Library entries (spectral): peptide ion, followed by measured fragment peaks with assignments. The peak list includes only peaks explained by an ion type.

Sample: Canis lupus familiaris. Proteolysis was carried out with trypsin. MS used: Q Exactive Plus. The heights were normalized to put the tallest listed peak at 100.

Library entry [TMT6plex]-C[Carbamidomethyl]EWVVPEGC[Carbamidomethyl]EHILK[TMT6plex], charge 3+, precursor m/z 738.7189
-----
110.072   97 imm. H
133.043   49 imm. C(cam)
159.092   16 imm. W
230.170   94 whole tag
376.276   100 y1
489.360   92 y2
519.244   28 b2
602.443   45 y3
656.351   26 y9++
705.319   48 b3
804.391   73 b4
903.459   69 b5
1311.693   17 y9
-----
Estimated confidence: 99%

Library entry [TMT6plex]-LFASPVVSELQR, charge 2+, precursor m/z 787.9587
-----
101.071   8 imm. Q
102.055   7 imm. E
120.081   17 imm. F
158.092   6 y1-NH3
175.119   29 y1
230.170   100 whole tag
286.151   6 y2-NH3
315.260   20 a1
343.254   30 b1
416.263   10 y3
490.322   19 b2
561.359   12 b3
648.393   15 b4
844.524   9 b6
927.525   14 y8
943.580   6 b7
1014.571   9 y9
1085.601   10 y10
1232.666   23 y11
-----
Estimated confidence: 99%

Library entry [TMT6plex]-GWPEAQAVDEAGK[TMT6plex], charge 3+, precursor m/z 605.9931
-----
101.071   24 imm. Q
102.055   21 imm. E
230.170   100 whole tag
287.192   12 b1
376.276   51 y1
433.297   55 y2
473.268   43 b2
504.334   31 y3
633.377   24 y4
699.366   51 b4
748.403   30 y5
770.402   23 b5
898.458   13 b6
969.498   13 b7
-----
Estimated confidence: 99%